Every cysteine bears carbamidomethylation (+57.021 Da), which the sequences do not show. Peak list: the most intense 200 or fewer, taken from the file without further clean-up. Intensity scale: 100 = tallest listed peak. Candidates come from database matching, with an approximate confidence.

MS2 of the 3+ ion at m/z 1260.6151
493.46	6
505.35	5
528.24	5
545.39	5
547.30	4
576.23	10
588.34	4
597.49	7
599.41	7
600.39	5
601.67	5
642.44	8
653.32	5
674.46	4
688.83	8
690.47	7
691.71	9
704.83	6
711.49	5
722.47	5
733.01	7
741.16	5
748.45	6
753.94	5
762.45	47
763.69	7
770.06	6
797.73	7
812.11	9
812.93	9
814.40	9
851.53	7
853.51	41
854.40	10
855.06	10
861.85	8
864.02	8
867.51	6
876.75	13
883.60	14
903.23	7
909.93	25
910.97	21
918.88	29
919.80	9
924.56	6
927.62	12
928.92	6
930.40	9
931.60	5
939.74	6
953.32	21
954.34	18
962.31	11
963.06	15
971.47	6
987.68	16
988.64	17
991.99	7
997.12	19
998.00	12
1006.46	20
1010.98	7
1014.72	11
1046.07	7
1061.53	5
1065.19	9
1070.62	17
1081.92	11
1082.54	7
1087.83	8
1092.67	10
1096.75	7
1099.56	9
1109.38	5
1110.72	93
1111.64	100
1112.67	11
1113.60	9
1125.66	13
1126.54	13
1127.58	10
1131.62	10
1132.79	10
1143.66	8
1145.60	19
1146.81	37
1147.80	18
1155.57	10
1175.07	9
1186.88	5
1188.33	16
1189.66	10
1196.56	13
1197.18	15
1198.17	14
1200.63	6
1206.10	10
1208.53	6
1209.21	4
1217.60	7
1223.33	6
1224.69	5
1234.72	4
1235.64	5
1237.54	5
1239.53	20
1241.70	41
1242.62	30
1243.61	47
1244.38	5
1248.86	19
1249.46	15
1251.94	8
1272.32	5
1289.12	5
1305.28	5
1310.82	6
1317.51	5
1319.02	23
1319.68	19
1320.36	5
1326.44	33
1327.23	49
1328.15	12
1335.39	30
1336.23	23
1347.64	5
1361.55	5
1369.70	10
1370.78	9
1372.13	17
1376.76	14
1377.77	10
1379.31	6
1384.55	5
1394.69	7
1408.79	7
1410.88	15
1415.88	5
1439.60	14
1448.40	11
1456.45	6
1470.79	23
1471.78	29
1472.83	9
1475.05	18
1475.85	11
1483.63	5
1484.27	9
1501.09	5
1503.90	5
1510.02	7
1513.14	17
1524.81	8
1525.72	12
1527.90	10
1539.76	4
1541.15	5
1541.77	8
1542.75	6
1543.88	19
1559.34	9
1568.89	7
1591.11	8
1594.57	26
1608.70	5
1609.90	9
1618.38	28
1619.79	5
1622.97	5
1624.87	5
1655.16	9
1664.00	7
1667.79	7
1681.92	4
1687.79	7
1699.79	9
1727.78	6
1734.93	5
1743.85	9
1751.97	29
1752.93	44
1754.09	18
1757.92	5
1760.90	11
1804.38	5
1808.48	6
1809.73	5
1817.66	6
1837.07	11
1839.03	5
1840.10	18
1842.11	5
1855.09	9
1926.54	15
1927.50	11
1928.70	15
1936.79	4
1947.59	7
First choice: QMPVHYGSQ[+0.9840]DLHFVTISSPLATQMPQASGAAYAFK (prob. 45%); alternatively QMPVHYGSQDLHFVTISSPLATQ[+0.9840]MPQASGAAYAFK (prob. 5%); alternatively QMPVHYGSQDLHFVTISSPLATQMPQ[+0.9840]ASGAAYAFK (prob. 5%)
Measured neutral mass: 3778.823 Da
Peak assignments for the leading candidate: 528.24 y4; 599.41 y5; 814.40 y8; 876.75 y17^2; 1070.62 y21^2; 1110.72 y11; 1126.54 b10-H2O; 1127.58 b10-H2O 13C; 1146.81 b21-H2O^2; 1155.57 b21^2; 1239.53 b11-H2O; 1241.70 y12; 1242.62 y12 13C; 1319.02 y25^2; 1369.70 y13; 1370.78 y13 13C; 1394.69 b12; 1448.40 b26^2; 1470.79 y14; 1513.14 y29^2; 1524.81 y15-NH3 or b13-NH3; 1541.77 y15 or b13; 1594.57 y30^2; 1743.85 b33^2; 1751.97 y17; 1760.90 y33^2; 1839.03 y18; 1855.09 b16

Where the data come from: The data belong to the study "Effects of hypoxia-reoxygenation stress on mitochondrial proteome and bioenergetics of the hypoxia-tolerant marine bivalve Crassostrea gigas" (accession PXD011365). The sample was taken from Magallana gigas. Experimental condition: material: gill mitochondria; extract: phosphoprotein-enriched mitochondrial proteins. Digestion was done with trypsin. Fragments were measured at unit resolution, so match them within 0.5 m/z.